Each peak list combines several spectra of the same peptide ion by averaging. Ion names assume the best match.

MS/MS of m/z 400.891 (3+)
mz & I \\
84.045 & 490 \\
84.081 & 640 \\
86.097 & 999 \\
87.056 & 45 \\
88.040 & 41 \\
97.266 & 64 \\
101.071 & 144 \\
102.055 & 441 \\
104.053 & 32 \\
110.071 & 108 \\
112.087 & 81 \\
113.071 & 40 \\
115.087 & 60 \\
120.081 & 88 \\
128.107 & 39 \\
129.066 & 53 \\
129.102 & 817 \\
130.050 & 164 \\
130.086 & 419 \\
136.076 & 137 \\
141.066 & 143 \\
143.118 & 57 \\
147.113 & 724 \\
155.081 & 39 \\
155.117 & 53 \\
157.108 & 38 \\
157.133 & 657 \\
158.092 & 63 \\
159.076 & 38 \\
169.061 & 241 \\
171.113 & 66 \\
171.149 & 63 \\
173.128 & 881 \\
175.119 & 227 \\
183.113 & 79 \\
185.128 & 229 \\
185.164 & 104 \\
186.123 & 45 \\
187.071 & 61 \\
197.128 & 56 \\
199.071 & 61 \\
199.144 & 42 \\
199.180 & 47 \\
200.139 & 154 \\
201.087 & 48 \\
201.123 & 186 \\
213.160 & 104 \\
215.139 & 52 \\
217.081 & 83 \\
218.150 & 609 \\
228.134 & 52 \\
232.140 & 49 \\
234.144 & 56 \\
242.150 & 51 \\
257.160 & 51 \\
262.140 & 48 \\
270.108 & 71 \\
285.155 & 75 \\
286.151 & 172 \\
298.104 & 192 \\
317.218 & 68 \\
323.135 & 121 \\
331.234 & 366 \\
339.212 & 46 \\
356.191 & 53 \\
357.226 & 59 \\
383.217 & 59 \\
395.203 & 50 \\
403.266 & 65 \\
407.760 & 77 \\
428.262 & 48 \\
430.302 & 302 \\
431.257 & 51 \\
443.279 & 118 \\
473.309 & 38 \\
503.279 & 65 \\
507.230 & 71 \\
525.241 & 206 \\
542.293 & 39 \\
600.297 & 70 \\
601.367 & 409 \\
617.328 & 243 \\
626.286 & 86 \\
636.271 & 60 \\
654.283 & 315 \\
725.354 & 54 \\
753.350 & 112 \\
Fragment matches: immonium E-H2O 84.045, immonium K-NH3 84.081, immonium L/I 86.097, a1 102.055, immonium R-NH3 112.087, y1-H2O 129.102, y1-NH3 130.086, y1 147.113, a2 159.076, b2-H2O 169.061, b2 187.071, y2-H2O 200.139, y2-NH3 201.123, y2 218.150, b3-H2O 298.104, y3 331.234, y7^2+ 407.760, y4 430.302, y8^2+ 443.279, b5-H2O 525.241, b6-H2O 654.283, b7-H2O 753.350
Rank 1: EGEAREVVLAK
Probability correct: 0.99
Modifications: none; Formula: C51H89N15O18; Cleavages seen: 7 of 10; From protein: Inosine-5'-monophosphate dehydrogenase (guaB, P0ADG7); Residues: 164-174; Species: Escherichia coli

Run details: Species: Escherichia coli. These are HCD spectra.